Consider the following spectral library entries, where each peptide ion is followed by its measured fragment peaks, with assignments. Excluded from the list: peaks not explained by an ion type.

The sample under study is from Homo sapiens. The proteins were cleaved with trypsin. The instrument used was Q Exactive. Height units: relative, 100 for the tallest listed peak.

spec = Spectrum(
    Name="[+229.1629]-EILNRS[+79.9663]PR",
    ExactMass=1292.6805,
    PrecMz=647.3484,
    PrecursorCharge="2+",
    peak_list=[(272.172, 100, "y2"), (359.213, 86, "b1"), (230.170, 83, "tag ion"), (598.359, 59, "precursor-98^2+"), (472.297, 56, "b2"), (585.382, 51, "b3"), (175.119, 45, "y1"), (331.218, 40, "a1"), (699.424, 35, "b4"), (112.087, 30, "imm R-17"), (838.497, 25, "b5-17"), (924.541, 24, "b6-98"), (428.266, 24, "b5^2+"), (341.193, 22, "y3-98"), (462.777, 16, "b6-98^2+"), (682.400, 15, "b4-17"), (444.301, 14, "a2"), (855.524, 12, "b5"), (254.161, 12, "y2-18"), (255.145, 11, "y2-17"), (158.092, 10, "y1-17"), (837.508, 9, "b5-18"), (671.428, 7, "a4")]
)
Confidence: secure